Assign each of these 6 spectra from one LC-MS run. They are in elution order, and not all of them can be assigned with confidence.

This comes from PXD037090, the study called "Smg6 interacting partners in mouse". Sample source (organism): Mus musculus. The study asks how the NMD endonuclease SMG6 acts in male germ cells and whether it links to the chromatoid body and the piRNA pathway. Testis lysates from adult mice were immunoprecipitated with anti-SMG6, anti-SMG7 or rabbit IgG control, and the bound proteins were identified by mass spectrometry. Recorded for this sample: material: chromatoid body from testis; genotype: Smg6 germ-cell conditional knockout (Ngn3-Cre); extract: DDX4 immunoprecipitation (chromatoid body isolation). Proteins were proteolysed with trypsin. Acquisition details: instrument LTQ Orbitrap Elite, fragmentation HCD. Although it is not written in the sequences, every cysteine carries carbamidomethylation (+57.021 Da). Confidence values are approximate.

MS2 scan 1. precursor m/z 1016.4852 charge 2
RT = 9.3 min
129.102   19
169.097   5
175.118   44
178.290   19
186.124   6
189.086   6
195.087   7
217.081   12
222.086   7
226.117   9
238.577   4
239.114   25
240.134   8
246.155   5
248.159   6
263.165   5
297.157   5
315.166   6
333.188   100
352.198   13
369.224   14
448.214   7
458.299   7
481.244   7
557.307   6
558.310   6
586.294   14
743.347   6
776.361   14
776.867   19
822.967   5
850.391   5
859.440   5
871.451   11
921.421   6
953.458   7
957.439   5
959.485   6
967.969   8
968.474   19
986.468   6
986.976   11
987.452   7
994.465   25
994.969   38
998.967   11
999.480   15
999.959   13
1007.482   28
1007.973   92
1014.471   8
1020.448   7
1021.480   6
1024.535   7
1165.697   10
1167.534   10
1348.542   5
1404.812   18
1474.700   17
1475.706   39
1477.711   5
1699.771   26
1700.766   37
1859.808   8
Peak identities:
| m/z | ion |
|---|---|
| 175.118 | y1 +R |
| 246.155 | y2 +A |
| 333.188 | y3 +S |
| 448.214 | y4 +D |
| 1167.534 | y12 |
| 776.361 | y15²⁺ +NNR |
| 239.114 | b2 +TH |
| 352.198 | b3 +L |
| 481.244 | b4 +E |
| 743.347 | b14²⁺ |
| 1699.771 | b16 +VD |
| 850.391 | b16²⁺ |
| 957.439 | y18-NH3²⁺ |
| 1007.482 | p-H2O²⁺ |
| 1007.973 | p-NH3²⁺ |
| 297.157 | SQV-H2O internal |
| 315.166 | SQV internal |
| 776.867 | y15²⁺ 13C |
| 1700.766 | b16 13C |
Proposed sequence: THLENNRFGGSGSQVDSAR
Assignment confidence: secure, 99%
Chemical formula: C82H130N30O31
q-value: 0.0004

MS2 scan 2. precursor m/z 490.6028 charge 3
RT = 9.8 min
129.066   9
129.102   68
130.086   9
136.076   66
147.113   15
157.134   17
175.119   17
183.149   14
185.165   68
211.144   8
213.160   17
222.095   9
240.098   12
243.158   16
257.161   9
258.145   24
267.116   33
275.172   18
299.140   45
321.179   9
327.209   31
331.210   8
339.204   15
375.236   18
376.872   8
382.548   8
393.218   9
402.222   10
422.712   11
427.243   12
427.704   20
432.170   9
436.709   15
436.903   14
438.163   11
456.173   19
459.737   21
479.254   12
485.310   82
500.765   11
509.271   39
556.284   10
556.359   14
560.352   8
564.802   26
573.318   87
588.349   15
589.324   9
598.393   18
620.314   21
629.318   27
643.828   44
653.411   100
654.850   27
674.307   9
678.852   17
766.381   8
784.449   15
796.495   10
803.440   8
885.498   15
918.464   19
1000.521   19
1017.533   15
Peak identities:
| m/z | ion |
|---|---|
| 147.113 | y1 +K |
| 275.172 | y2 +Q |
| 485.310 | y4 +PI |
| 243.158 | y4²⁺ |
| 598.393 | y5 +I |
| 796.495 | y7 +PT |
| 588.349 | y10²⁺ +HKN |
| 432.170 | b3 +MYH |
| 674.307 | b5 +KN |
| 436.709 | b7²⁺ +PT |
| 129.102 | y1-H2O |
| 130.086 | y1-NH3 |
| 257.161 | y2-H2O |
| 258.145 | y2-NH3 |
| 427.704 | b7-H2O²⁺ |
| 267.116 | a2 |
| 339.204 | PIQ internal |
| 136.076 | imm(Y) |
Proposed sequence: MYHKNPTIPIQK
Assignment confidence: secure, 99%
Chemical formula: C67H108N18O17S
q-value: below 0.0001
Likely interfering peptide: IVEQDTMPPKGVR/3 at m/z 490.60, with y1 175.119, b2 213.160, y3 331.210, y5 556.359, y6 653.411, y7 784.449, y8 885.498, y9 1000.521

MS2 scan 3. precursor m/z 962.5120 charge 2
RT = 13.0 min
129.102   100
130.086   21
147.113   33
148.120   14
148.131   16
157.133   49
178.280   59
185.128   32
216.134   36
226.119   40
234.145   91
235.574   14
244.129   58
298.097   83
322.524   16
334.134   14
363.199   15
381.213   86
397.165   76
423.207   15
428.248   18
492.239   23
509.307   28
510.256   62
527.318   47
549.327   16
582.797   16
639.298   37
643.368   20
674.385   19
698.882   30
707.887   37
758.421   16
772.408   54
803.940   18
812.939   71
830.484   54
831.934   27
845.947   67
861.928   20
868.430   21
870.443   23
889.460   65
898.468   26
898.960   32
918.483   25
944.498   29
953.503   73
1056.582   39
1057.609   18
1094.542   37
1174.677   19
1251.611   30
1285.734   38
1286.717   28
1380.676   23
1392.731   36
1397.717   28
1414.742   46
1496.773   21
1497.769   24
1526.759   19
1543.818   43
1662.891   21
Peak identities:
| m/z | ion |
|---|---|
| 147.113 | y1 +K |
| 234.145 | y2 +S |
| 381.213 | y3 +F |
| 510.256 | y4 +E |
| 639.298 | y5 +E |
| 868.430 | y7 +TK |
| 1094.542 | y9 +PE |
| 1397.717 | y11 +FR |
| 1496.773 | y12 +V |
| 812.939 | y13²⁺ +K |
| 870.443 | y14²⁺ +D |
| 185.128 | b2 +AL |
| 428.248 | b4 +DK |
| 527.318 | b5 +V |
| 674.385 | b6 +F |
| 830.484 | b7 +R |
| 1056.582 | b9 +PE |
| 1285.734 | b11 +TK |
| 643.368 | b11²⁺ |
| 707.887 | b12²⁺ +E |
| 1543.818 | b13 +E |
| 772.408 | b13²⁺ |
| 845.947 | b14²⁺ +F |
| 889.460 | b15²⁺ +S |
| 129.102 | y1-H2O |
| 130.086 | y1-NH3 |
| 216.134 | y2-H2O |
| 363.199 | y3-H2O |
| 492.239 | y4-H2O |
| 1380.676 | y11-NH3 |
| 803.940 | y13-H2O²⁺ |
| 861.928 | y14-NH3²⁺ |
| 918.483 | y15-NH3²⁺ |
| 509.307 | b5-H2O |
| 698.882 | b12-H2O²⁺ |
| 157.133 | a2 |
| 953.503 | p-H2O²⁺ |
| 244.129 | DK internal |
| 1497.769 | y12 13C |
Proposed sequence: ALDKVFRPETKEEFSK
Assignment confidence: secure, 99%
Chemical formula: C87H138N22O27
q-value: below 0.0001

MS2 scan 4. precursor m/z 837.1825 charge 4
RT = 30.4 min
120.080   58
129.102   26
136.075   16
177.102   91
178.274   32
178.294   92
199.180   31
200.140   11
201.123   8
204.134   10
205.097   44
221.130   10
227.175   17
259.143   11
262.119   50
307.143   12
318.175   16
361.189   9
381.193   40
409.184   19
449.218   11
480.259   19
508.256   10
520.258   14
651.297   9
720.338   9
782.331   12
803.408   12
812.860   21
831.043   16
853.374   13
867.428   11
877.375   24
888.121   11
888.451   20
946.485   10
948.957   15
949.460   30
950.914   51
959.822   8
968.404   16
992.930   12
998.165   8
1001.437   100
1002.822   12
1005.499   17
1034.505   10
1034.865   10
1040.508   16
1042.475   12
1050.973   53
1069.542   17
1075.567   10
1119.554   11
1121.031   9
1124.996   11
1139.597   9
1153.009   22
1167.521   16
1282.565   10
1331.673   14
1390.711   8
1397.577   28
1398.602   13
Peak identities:
| m/z | ion |
|---|---|
| 803.408 | y13²⁺ |
| 867.428 | y14²⁺ +Q |
| 948.957 | y15²⁺ +Y |
| 1005.499 | y16²⁺ +L |
| 1069.542 | y17²⁺ +Q |
| 1331.673 | y22²⁺ |
| 888.121 | y22³⁺ |
| 1040.508 | y26³⁺ |
| 227.175 | b2 +LI |
| 199.180 | a2 |
| 120.080 | imm(F) |
| 136.075 | imm(Y) |
| 888.451 | y22³⁺ 13C |
| 949.460 | y15²⁺ 13C |
Proposed sequence: LIENVDPEKAVQLYQQTANVFENEERLR
Assignment confidence: probable, 90%
Chemical formula: C146H233N41O49
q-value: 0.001

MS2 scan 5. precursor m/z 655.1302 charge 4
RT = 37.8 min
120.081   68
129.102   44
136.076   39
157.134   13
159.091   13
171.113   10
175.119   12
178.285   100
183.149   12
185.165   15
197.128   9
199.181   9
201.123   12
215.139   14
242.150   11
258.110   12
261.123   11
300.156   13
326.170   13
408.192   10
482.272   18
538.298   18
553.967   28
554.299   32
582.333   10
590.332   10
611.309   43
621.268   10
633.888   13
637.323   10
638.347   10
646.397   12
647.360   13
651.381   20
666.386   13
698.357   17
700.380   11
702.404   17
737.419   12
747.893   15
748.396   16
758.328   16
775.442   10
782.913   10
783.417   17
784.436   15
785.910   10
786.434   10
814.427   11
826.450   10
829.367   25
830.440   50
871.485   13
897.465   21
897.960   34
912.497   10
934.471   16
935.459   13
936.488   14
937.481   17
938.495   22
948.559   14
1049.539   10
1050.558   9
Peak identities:
| m/z | ion |
|---|---|
| 175.119 | y1 +R |
| 538.298 | y4 +YLS |
| 651.381 | y5 +L |
| 826.450 | b16-H2O²⁺ |
| 120.081 | imm(F) |
| 136.076 | imm(Y) |
Proposed sequence: KVPALKDGDFVLAESVAILLYLSR
Assignment confidence: uncertain, 60%
Could also be: anything else (uncertain, 40%)

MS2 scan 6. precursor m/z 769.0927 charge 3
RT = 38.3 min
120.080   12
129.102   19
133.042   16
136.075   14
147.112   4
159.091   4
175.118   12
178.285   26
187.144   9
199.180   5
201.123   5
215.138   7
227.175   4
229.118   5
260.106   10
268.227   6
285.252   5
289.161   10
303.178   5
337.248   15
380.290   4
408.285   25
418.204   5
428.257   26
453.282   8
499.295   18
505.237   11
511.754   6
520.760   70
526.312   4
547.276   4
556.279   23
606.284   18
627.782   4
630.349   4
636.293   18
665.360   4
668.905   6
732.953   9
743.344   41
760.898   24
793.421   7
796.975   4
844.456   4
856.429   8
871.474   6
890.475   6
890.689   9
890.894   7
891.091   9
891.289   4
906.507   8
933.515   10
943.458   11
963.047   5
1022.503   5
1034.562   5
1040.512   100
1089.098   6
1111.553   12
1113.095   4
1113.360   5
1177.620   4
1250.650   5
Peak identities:
| m/z | ion |
|---|---|
| 175.118 | y1 +R |
| 303.178 | y2 +Q |
| 418.204 | y3 +D |
| 630.349 | y5 +VL |
| 793.421 | y6 +Y |
| 906.507 | y7 +L |
| 665.360 | y17³⁺ |
| 215.138 | b2 +TL |
| 187.144 | a2 |
| 120.080 | imm(F) |
| 136.075 | imm(Y) |
Proposed sequence: TLPLLFLNLGGEMLYVLDQR
Assignment confidence: probable, 90%
Chemical formula: C107H173N25O29S
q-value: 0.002